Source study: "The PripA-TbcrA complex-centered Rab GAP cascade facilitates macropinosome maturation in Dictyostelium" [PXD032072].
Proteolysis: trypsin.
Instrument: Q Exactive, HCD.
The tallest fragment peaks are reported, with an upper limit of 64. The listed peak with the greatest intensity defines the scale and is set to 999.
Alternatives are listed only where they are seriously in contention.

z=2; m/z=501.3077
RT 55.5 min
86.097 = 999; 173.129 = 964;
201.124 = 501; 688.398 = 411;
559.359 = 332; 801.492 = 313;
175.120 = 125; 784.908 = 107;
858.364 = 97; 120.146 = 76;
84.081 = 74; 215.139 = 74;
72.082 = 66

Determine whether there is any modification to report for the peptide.
None.

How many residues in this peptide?
Residue count: 9.

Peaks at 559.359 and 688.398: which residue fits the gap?
Peak-to-peak difference 129.039; matches glutamate (E), residue mass 129.043.

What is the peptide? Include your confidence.
SLLEGLLTR [99%]

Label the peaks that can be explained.
| m/z | ion |
|---|---|
| 86.097 | immonium L/I |
| 173.129 | a2 |
| 175.120 | y1 |
| 201.124 | b2 |
| 215.139 | int(LT) |
| 559.359 | y5 |
| 688.398 | y6 |
| 801.492 | y7 |

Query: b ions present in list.
b2.

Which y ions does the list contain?
y1, y5, y6 and y7.

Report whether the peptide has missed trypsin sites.
None present.